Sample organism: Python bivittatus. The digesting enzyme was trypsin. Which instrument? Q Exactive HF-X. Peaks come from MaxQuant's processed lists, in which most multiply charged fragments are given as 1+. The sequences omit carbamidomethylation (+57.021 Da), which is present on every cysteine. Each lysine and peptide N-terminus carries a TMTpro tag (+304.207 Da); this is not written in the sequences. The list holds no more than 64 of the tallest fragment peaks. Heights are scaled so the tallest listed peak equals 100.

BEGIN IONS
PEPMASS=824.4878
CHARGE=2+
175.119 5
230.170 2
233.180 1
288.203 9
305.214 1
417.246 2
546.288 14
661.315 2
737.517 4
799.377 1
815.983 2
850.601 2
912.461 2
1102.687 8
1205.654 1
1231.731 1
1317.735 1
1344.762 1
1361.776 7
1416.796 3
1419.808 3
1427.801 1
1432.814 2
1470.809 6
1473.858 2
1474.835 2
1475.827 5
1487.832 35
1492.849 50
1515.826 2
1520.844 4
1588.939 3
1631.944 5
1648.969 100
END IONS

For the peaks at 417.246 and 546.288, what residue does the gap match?
Observed difference: 129.042. Matching residue: glutamate (E). Residue mass: 129.043.

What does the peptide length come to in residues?
It has 8 residues.

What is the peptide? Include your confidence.
KLHDEEIR [very likely] or KIHDEELR [long shot]
Mass alone cannot separate the I and L versions.

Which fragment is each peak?
y1 (175.119) | y2 (288.203) | y3 (417.246) | y4 (546.288) | y5 (661.315) | b1 (737.517) | b2 (850.601) | b4 (1102.687) | b5 (1231.731) | b7 (1473.858) | cleaved tag (305.214)

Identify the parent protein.
Vimentin (VIM, A0A9F2NGZ5), residues 227 to 234; the same sequence is also encoded elsewhere (other genes: 1).

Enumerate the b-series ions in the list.
b1, b2, b4, b5 and b7.

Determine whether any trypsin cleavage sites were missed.
Cleavage did not occur after K1; the total is 1.

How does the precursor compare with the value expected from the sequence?
A theoretical m/z of 824.4873 puts the error at +0.6 ppm.